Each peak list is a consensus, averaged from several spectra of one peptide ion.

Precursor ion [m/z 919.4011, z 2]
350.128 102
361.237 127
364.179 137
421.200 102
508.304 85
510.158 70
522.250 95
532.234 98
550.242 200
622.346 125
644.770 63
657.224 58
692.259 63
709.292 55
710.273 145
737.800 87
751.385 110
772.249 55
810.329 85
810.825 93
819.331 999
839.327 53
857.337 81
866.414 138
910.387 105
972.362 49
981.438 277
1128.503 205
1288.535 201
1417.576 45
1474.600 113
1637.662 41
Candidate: SIYGEC[+57.0215]FDDENFTLK
Match confidence: confident, 99%
Share of listed intensity explained: 97%
Order not shown by the fragments: S1-I2, T13-K15
Peak assignments: 361.237 y3, 508.304 y4, 622.346 y5, 751.385 y6, 866.414 y7, 981.438 y8, 1128.503 y9, 1288.535 y10, 644.770 y10 2+, 1417.576 y11, 709.292 y11 2+, 1474.600 y12, 737.800 y12 2+, 1637.662 y13, 819.331 y13 2+, 364.179 b3, 421.200 b4, 550.242 b5, 710.273 b6, 857.337 b7, 972.362 b8, 810.329 y13-H2O 2+, 810.825 y13-NH3 2+, 532.234 b5-H2O, 692.259 b6-H2O, 839.327 b7-H2O, 522.250 a5, 910.387 precursor-H2O 2+, 350.128 internal YGE, 510.158 internal YGEC[+57.0215]

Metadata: The sample was prepared from Zea mays. These are CID spectra.